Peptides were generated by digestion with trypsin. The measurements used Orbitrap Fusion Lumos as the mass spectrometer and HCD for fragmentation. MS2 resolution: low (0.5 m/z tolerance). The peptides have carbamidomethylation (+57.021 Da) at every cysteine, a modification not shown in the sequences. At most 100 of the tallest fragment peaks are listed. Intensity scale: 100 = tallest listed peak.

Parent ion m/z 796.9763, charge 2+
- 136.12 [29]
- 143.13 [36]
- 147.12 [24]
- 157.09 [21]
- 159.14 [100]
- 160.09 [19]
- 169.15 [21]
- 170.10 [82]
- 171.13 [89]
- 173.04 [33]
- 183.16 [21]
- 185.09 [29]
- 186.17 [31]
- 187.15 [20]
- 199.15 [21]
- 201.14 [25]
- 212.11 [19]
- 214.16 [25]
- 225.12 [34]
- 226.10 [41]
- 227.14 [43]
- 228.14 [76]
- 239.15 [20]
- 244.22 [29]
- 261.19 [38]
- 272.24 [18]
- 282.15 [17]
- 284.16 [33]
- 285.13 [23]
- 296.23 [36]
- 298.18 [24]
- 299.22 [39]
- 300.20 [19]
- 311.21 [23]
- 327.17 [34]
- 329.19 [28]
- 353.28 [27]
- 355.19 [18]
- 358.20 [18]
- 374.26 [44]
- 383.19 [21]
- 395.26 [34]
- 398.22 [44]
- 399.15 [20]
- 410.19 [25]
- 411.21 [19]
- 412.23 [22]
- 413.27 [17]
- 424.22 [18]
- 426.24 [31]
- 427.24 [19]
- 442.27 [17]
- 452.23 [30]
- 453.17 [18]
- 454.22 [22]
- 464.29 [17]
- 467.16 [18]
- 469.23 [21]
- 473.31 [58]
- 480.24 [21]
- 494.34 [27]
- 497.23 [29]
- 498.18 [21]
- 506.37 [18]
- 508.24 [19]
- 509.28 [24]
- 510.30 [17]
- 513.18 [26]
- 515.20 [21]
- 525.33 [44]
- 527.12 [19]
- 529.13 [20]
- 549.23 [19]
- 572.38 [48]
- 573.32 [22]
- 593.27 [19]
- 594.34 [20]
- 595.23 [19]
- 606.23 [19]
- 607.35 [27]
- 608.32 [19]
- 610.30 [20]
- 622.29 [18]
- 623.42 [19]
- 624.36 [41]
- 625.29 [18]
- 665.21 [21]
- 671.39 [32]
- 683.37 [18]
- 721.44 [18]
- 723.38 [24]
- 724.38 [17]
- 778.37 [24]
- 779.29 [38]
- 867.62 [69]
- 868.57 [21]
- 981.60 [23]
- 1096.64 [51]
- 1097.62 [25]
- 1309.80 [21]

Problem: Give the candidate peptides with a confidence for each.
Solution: VALNVDNPVVVVLNK
Estimated confidence: high

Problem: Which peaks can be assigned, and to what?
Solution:
- a2, 143.13
- y1, 147.12
- b2, 171.13
- y2, 261.19
- b3, 284.16
- y3, 374.26
- b4, 398.22
- a5, 469.23
- y4, 473.31
- b5-NH3, 480.24
- b5, 497.23
- y5, 572.38
- y5 iso1, 573.32
- b6-H2O, 594.34
- y6, 671.39
- y8, 867.62
- y8 iso1, 868.57
- y9, 981.60
- y10, 1096.64
- y10 iso1, 1097.62
- y12, 1309.80